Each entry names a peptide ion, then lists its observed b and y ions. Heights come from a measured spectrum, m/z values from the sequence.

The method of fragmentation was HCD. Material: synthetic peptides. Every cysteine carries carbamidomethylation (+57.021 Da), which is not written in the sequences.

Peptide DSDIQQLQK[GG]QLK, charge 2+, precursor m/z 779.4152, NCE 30
147.113|0.17 (y1)
203.066|0.07 (b2)
260.197|0.13 (y2)
318.093|1.00 (b3)
388.255|0.14 (y3)
431.177|0.27 (b4)
436.272|0.01 (y6^2)
500.301|0.01 (y7^2)
559.236|0.12 (b5)
564.330|0.09 (y8^2)
620.872|0.11 (y9^2)
630.393|0.33 (y4)
678.386|0.05 (y10^2)
687.294|0.14 (b6)
706.362|0.01 (b11^2)
721.902|0.03 (y11^2)
758.452|0.40 (y5)
800.378|0.10 (b7)
871.536|0.52 (y6)
928.437|0.03 (b8)
999.595|0.52 (y7)
1127.653|0.44 (y8)
1170.575|0.02 (b9)
1240.737|0.04 (y9)
1298.634|0.02 (b10)
1355.764|0.01 (y10)
1411.718|0.01 (b11)

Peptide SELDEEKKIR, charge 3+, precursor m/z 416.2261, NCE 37
175.119|0.65 (y1)
217.082|0.82 (b2)
272.700|0.09 (y4^2)
288.203|0.47 (y2)
337.221|0.11 (y5^2)
401.743|0.19 (y6^2)
416.298|1.00 (y3)
459.256|0.87 (y7^2)
515.798|0.45 (y8^2)
544.393|0.90 (y4)
673.436|0.76 (y5)
802.478|0.64 (y6)
917.505|0.97 (y7)

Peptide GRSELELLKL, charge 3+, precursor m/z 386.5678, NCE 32
132.102|0.08 (y1)
187.144|0.02 (y3^2)
214.130|0.09 (b2)
260.197|0.52 (y2)
301.162|0.10 (b3)
373.281|0.20 (y3)
430.204|1.00 (b4)
486.365|0.10 (y4)
543.289|0.35 (b5)
615.408|0.04 (y5)
672.331|0.18 (b6)

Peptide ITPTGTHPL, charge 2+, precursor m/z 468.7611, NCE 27
215.139|0.17 (b2)
229.155|0.07 (y2)
361.695|1.00 (y7^2)
366.214|0.01 (y3)
403.214|0.02 (b8^2)
412.219|0.06 (y8^2)
524.283|0.06 (y5)
625.330|0.09 (y6)
722.383|0.48 (y7)
823.431|0.03 (y8)

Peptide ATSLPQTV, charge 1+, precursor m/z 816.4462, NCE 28
173.092|0.01 (b2)
260.124|0.03 (b3)
347.193|0.03 (y3)
373.208|0.02 (b4)
444.245|1.00 (y4)
557.329|0.05 (y5)
598.320|0.02 (b6)
699.367|0.02 (b7)

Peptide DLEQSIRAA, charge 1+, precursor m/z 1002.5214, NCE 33
229.118|0.19 (b2)
317.193|0.10 (y3)
358.161|0.24 (b3)
430.277|0.11 (y4)
486.219|0.16 (b4)
517.309|0.09 (y5)
573.251|0.25 (b5)
645.368|0.50 (y6)
686.336|0.02 (b6)
774.410|0.04 (y7)
842.437|0.28 (b7)
887.495|1.00 (y8)
913.474|0.08 (b8)

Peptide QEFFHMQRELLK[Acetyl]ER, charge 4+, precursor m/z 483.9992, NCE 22
175.119|0.02 (y1)
237.637|0.01 (y3^2)
258.108|0.01 (b2)
304.162|0.08 (y2)
345.156|0.02 (b5^2)
461.250|0.29 (y10^3)
474.267|0.21 (y3)
493.293|0.02 (y7^2)
510.273|0.78 (y11^3)
557.322|0.06 (y8^2)
559.296|1.00 (y12^3)
587.351|0.03 (y4)
602.310|0.15 (y13^3)
622.843|0.24 (y9^2)
691.372|0.10 (y10^2)
730.361|0.09 (b11^2)
764.906|0.01 (y11^2)

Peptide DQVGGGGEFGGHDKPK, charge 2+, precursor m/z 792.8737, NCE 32
147.113|0.02 (y1)
244.093|1.00 (b2)
244.166|0.32 (y2)
343.161|0.12 (b3)
372.261|0.11 (y3)
400.183|0.04 (b4)
457.204|0.03 (b5)
487.287|0.05 (y4)
564.775|0.03 (y11^2)
593.286|0.10 (y12^2)
621.797|0.29 (y13^2)
624.346|0.04 (y5)
671.331|0.45 (y14^2)
681.368|0.05 (y6)
700.290|0.04 (b8)
735.360|0.10 (y15^2)
738.389|0.12 (y7)
885.458|0.16 (y8)
1014.500|0.05 (y9)
1071.522|0.10 (y10)
1098.460|0.08 (b12)
1128.543|0.14 (y11)
1185.565|0.17 (y12)
1213.487|0.09 (b13)
1242.586|0.65 (y13)
1341.655|0.27 (y14)

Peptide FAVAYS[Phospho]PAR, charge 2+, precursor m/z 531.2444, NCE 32
175.119|0.11 (y1)
219.113|1.00 (b2)
246.156|0.02 (y2)
318.181|0.23 (b3)
337.139|0.08 (y5^2)
343.209|0.42 (y3)
372.657|0.04 (y6^2)
389.218|0.04 (b4)
422.192|0.05 (y7^2)
510.207|0.11 (y4)
673.271|0.25 (y5)
744.308|0.61 (y6)
843.376|0.37 (y7)
914.413|0.13 (y8)

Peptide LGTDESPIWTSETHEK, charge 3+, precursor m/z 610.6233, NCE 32
147.113|0.24 (y1)
171.113|0.23 (b2)
207.111|0.03 (y3^2)
272.160|0.08 (b3)
276.155|0.08 (y2)
365.672|0.03 (y6^2)
387.187|0.05 (b4)
413.214|0.19 (y3)
416.196|0.09 (y7^2)
509.235|0.12 (y8^2)
514.262|0.27 (y4)
516.230|0.06 (b5)
565.777|0.05 (y9^2)
603.262|0.15 (b6)
614.304|0.40 (y10^2)
643.305|0.18 (y5)
657.820|0.16 (y11^2)
700.315|0.20 (b7)
722.341|0.06 (y12^2)
730.337|0.69 (y6)
779.855|0.07 (y13^2)
813.399|0.24 (b8)
830.378|0.08 (y14^2)
831.384|1.00 (y7)
858.889|0.13 (y15^2)
1017.464|0.81 (y8)
1130.548|0.10 (y9)
1227.600|0.32 (y10)
1314.632|0.09 (y11)